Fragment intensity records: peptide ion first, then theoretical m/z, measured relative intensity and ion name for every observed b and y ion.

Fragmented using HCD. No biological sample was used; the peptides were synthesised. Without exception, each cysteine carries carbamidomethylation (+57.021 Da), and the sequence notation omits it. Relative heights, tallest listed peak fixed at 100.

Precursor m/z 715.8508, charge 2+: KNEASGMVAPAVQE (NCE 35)
148.060	24	y1
243.145	7	b2
276.119	60	y2
372.188	9	b3
375.187	14	y3
409.197	9	b8 2+
443.225	10	b4
444.716	13	b9 2+
493.242	14	b10 2+
528.761	3	b11 2+
530.257	9	b5
543.277	49	y5
587.278	6	b6
614.314	17	y6
642.324	9	b13 2+
718.319	34	b7
817.387	49	b8
888.424	100	b9
985.477	9	b10
1056.514	49	b11
1155.583	20	b12

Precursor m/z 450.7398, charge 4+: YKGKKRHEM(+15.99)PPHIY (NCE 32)
182.081	100	y1
292.166	16	b2
295.165	45	y2
313.668	6	y5 2+
343.198	6	b8 3+
349.187	2	b3
392.210	29	b9 3+
424.561	31	b10 3+
432.224	10	y3
449.772	12	b7 2+
456.912	14	b11 3+
502.598	88	b12 3+
503.598	61	y12 3+
514.293	10	b8 2+
529.277	37	y4
540.293	14	b13 3+
546.296	57	y13 3+
587.811	33	b9 2+
626.330	51	y5
636.338	14	b10 2+
662.335	6	y10 2+
684.864	16	b11 2+
753.393	39	b12 2+
754.893	8	y12 2+

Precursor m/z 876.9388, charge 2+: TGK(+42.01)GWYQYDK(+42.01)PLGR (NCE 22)
232.140	23	y2
329.182	31	b3
386.203	14	b4
442.277	100	y4
572.283	24	b5
612.383	31	y5
727.410	20	y6
735.346	22	b6
797.904	26	y12 2+
826.415	9	y13 2+
890.473	38	y7
1018.532	60	y8
1026.468	11	b8
1141.495	23	b9
1181.595	72	y9
1311.600	40	b10
1367.674	25	y10
1424.696	46	y11

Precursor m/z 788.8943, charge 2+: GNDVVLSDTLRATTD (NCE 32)
134.045	5	y1
172.072	17	b2
235.092	10	y2
287.099	100	b3
336.140	2	y3
386.167	46	b4
485.235	13	b5
563.278	11	y5
598.320	4	b6
676.362	7	y6
760.384	2	y14 2+
777.410	26	y7
892.437	25	y8
979.469	82	y9
1092.553	98	y10
1170.611	4	b11
1191.622	62	y11
1241.648	2	b12
1290.690	6	y12
1342.696	3	b13
1405.717	2	y13

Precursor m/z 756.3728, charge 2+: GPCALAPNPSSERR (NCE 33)
175.119	100	y1
315.112	67	b3
331.220	67	y2
386.149	67	b4
471.741	33	y8 2+
499.233	67	b5
507.260	100	y9 2+
570.270	67	b6
727.862	33	y13 2+
942.475	100	y8
1013.512	67	y9
1337.627	33	b13

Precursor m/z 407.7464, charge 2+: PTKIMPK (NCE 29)
147.113	37	y1
199.108	28	b2
244.166	100	y2
308.696	3	y5 2+
327.203	21	b3
334.694	3	b6 2+
359.220	13	y6 2+
375.206	39	y3
440.287	21	b4
488.290	27	y4
571.327	25	b5
616.385	56	y5
668.380	3	b6
717.433	94	y6

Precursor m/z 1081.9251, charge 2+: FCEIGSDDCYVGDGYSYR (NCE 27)
175.119	10	y1
308.106	36	b2
425.214	18	y3
437.149	79	b3
550.233	23	b4
645.299	35	y5
760.326	7	y6
817.348	100	y7
863.854	12	y15 2+
916.416	37	y8
928.376	8	y16 2+
1079.479	23	y9
1239.510	14	y10
1346.503	9	b11
1354.537	22	y11
1469.564	19	y12
1556.596	20	y13
1613.617	79	y14
1726.701	19	y15
1855.744	11	y16

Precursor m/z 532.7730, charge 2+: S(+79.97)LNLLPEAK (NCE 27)
147.113	10	y1
218.150	25	y2
281.090	6	b2
347.193	2	y3
392.732	6	y7 2+
395.133	14	b3
444.245	100	y4
508.217	9	b4
557.329	57	y5
670.413	66	y6
784.456	50	y7
897.540	3	y8